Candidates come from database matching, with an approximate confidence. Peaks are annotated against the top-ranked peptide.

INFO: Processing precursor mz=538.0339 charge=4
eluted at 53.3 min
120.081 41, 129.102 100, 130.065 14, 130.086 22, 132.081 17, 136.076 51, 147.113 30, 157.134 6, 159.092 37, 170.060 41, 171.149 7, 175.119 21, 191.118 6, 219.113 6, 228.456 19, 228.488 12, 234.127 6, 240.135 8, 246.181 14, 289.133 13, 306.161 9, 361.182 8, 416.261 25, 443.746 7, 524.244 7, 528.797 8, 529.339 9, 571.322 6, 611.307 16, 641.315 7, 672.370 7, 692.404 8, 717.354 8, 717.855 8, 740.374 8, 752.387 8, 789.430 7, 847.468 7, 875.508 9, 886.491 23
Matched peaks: immonium F = 120.081; y1-H2O = 129.102; y1-NH3 = 130.086; y1 = 147.113; immonium W = 159.092; y2 = 246.181; a2 = 306.161; y8++ = 443.746; int PSEDVL = 641.315; y14++ = 752.387; y7 = 789.430; y8 = 886.491
Assignment: WFALKESGSEKPSEDVLVK 90%
Modifications: none | Chemical formula: C98H153N23O31 | Explained intensity: 46% | Bond coverage: 5 of 18 | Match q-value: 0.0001 | Protein: A-kinase anchor protein 17A (AKAP17A, Q02040) | Taxon: Homo sapiens | Observed mass: 2148.106 Da

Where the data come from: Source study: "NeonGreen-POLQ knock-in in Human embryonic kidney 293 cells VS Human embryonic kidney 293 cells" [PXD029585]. The sample under study is from Homo sapiens. Recorded for this sample: strain: HEK-293T; material: nuclear extract; extract: mNeonGreen-Trap immunoprecipitation. The peptides result from digestion with trypsin. Precursors were fragmented using HCD; instrument: Orbitrap Exploris 480.